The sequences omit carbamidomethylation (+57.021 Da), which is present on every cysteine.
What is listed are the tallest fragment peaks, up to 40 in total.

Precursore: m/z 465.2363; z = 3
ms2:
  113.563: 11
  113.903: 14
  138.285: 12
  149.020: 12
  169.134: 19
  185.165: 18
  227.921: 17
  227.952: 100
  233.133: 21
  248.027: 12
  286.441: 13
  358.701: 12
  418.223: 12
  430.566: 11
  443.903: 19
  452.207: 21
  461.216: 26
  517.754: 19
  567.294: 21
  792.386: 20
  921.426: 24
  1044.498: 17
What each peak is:
  233.133 a2+
  443.903 precursor-CH4SO+++
  452.207 y7-H2O++
  461.216 y7++
  517.754 y8++
  567.294 y9++
  792.386 y6+
  921.426 y7+
Rank 1: M[Oxidation]LVIEQCKNSR (90%)
Modified residues: oxidation on M1 | Theoretical neutral mass: 1392.6854 Da | Precursor error: +1.2 ppm | Share of listed intensity explained: 38% | Bond coverage: 4 of 10 | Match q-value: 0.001

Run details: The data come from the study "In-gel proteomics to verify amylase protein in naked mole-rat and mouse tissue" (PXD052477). Species listed for the study: Mus musculus and Heterocephalus glaber. The peptides come from proteins digested with trypsin. MS2 spectra: HCD, acquired on Orbitrap Exploris 480.